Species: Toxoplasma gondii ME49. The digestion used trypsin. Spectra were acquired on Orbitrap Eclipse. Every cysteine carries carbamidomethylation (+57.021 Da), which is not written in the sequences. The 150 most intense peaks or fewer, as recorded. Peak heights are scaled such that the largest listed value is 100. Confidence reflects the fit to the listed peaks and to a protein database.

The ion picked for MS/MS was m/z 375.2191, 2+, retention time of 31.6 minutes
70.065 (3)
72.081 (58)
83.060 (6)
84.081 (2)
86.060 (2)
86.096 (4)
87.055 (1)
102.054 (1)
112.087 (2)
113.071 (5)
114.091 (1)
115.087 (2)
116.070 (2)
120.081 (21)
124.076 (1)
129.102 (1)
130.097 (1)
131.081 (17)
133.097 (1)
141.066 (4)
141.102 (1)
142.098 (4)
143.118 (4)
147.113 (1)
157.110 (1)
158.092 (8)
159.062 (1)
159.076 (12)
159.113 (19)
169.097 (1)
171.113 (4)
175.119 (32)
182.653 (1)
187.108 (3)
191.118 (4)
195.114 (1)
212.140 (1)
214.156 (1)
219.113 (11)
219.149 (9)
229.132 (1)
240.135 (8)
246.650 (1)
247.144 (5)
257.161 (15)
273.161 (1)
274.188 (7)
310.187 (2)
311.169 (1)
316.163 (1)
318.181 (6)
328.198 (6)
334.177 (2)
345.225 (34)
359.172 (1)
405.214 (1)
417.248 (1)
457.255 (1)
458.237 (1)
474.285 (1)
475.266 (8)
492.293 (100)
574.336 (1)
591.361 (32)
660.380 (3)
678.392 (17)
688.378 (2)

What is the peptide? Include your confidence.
{"ASVFAVR": "confident"}

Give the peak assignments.
72.081  imm(V)
112.087  imm(R-NH3)
120.081  imm(F)
131.081  a2
141.066  b2-H2O
143.118  internal AV-CO
157.110  y1-H2O
158.092  y1-NH3
159.076  b2
159.113  internal SV-CO
169.097  internal SV-H2O
171.113  internal AV
175.119  y1
187.108  internal SV
191.118  internal FA-CO
219.113  internal FA
219.149  internal VF-CO
240.135  b3-H2O
246.650  y4^2
247.144  internal VF
257.161  y2-NH3
274.188  y2
316.163  internal SVF-H2O
318.181  internal VFA
328.198  y3-NH3
334.177  internal SVF
345.225  y3
405.214  b4
417.248  internal VFAV
458.237  b5-H2O
474.285  y4-H2O
475.266  y4-NH3
492.293  y4
574.336  y5-NH3
591.361  y5
660.380  y6-H2O
678.392  y6

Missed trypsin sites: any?
No site was missed.